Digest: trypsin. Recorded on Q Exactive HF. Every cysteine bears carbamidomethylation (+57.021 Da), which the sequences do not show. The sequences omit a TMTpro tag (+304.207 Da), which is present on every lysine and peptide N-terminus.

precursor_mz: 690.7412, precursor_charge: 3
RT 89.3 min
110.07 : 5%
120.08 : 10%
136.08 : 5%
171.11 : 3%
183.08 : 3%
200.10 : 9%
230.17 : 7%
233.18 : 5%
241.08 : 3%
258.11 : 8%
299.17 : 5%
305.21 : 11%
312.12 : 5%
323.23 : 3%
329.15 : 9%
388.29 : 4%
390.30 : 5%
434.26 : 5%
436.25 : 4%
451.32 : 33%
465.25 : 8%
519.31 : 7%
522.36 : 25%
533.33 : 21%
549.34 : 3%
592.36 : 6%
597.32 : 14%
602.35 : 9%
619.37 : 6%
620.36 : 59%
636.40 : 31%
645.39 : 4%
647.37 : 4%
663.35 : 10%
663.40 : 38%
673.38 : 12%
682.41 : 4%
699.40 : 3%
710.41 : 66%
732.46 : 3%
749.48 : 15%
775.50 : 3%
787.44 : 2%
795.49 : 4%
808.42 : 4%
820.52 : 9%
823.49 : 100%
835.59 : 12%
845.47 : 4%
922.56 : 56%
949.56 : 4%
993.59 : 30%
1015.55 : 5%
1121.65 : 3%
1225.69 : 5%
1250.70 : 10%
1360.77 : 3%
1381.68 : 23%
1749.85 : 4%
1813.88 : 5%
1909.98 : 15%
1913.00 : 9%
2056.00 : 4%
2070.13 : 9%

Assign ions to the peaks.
[(136.08, "Imm-Y"), (171.11, "internal VA"), (200.10, "internal AQ"), (258.11, "internal QE"), (299.17, "internal VAQ"), (305.21, "whole tag"), (329.15, "internal AQE"), (434.26, "b1"), (451.32, "y1"), (522.36, "y2"), (597.32, "b2"), (619.37, "y3-NH3"), (636.40, "y3"), (682.41, "a3"), (710.41, "b3"), (732.46, "y4-NH3"), (749.48, "y4"), (795.49, "a4"), (820.52, "y5"), (823.49, "b4"), (922.56, "b5"), (949.56, "y6"), (993.59, "b6"), (1121.65, "b7"), (1250.70, "b8")]

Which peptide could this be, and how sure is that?
EYLIVAQEALNAK (prob. 0.99)

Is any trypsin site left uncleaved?
Missed sites: 0.